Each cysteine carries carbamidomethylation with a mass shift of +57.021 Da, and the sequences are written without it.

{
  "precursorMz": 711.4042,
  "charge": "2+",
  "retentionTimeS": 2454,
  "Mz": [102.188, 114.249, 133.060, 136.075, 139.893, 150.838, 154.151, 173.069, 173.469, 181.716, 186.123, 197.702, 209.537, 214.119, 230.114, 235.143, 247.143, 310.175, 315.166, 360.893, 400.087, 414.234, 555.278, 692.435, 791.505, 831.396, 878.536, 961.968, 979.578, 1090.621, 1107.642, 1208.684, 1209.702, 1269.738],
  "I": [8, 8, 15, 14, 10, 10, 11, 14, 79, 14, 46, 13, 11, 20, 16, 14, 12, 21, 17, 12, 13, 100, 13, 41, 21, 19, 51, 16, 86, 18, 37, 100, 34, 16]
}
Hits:
1. NVTQTSVGVLIYK | very high
Molecular formula: C64H108N16O20; Calculated mass: 1420.7926 Da; Error: +0.9 ppm; Share of listed intensity explained: 53%; Precursor neutral mass: 1420.794 Da
Fragment matches: 136.075 [immonium Y] | 186.123 [a2] | 214.119 [b2] | 230.114 [internal-TQ] | 310.175 [y2] | 315.166 [b3] | 692.435 [y6] | 791.505 [y7] | 878.536 [y8] | 979.578 [y9] | 1090.621 [y10-NH3] | 1107.642 [y10] | 1208.684 [y11]

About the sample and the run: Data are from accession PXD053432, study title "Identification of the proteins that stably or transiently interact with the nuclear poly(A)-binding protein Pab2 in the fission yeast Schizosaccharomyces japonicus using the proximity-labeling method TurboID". The sample originates from Schizosaccharomyces japonicus. Conditions of this sample: material: vegetative cells; genotype: Pab2-TurboID fusion; treatment: bait: Pab2-TurboID proximity labeling; extract: streptavidin enrichment of biotinylated proteins. Protease for the digest: trypsin. The fragmentation method was HCD, and the measurements were made on Orbitrap Fusion.